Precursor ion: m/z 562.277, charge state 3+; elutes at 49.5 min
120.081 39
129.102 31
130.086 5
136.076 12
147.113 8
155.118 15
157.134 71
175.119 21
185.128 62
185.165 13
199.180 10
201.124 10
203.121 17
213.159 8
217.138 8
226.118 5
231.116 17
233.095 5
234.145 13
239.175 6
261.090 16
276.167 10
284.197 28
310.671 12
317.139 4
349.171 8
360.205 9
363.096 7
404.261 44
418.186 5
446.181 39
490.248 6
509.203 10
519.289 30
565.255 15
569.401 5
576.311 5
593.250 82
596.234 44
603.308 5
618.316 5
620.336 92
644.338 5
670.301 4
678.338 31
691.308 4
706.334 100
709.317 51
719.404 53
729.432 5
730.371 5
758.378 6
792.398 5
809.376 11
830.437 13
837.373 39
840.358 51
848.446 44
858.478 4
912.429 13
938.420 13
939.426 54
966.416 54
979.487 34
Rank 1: RC(cam)EFIMEVTDKTR - 99%
Molecular formula: C70H117N21O23S2; Calculated mass: 1683.8073 Da; Matched intensity: 57%; Bonds covered: 11 of 12; Order taken from the database: R1-C2
What each peak is:
120.081 39 imm(F)
129.102 31 unknown
130.086 5 unknown
136.076 12 unknown
147.113 8 unknown
155.118 15 unknown
157.134 71 unknown
175.119 21 y(1)
185.128 62 unknown
185.165 13 unknown
199.180 10 unknown
201.124 10 internal VT
203.121 17 unknown
213.159 8 unknown
217.138 8 unknown
226.118 5 unknown
231.116 17 unknown
233.095 5 internal ME-CO
234.145 13 unknown
239.175 6 unknown
261.090 16 internal ME
276.167 10 y(2)
284.197 28 unknown
310.671 12 y(5)++
317.139 4 b(2)
349.171 8 unknown
360.205 9 y(6)++
363.096 7 unknown
404.261 44 y(3)
418.186 5 a(3)
446.181 39 b(3)
490.248 6 y(8)++
509.203 10 unknown
519.289 30 y(4)
565.255 15 a(4)
569.401 5 unknown
576.311 5 unknown
593.250 82 b(4)
596.234 44 unknown
603.308 5 y(5)-NH3
618.316 5 unknown
620.336 92 y(5)
644.338 5 unknown
670.301 4 unknown
678.338 31 a(5)
691.308 4 unknown
706.334 100 b(5)
709.317 51 unknown
719.404 53 y(6)
729.432 5 unknown
730.371 5 unknown
758.378 6 unknown
792.398 5 unknown
809.376 11 a(6)
830.437 13 y(7)-H2O
837.373 39 b(6)
840.358 51 unknown
848.446 44 y(7)
858.478 4 unknown
912.429 13 unknown
938.420 13 a(7)
939.426 54 unknown
966.416 54 b(7)
979.487 34 y(8)

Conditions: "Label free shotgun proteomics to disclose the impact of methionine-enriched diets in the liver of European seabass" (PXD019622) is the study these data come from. The sample under study is from Dicentrarchus labrax. The sample was digested using trypsin. Which instrument? Q Exactive.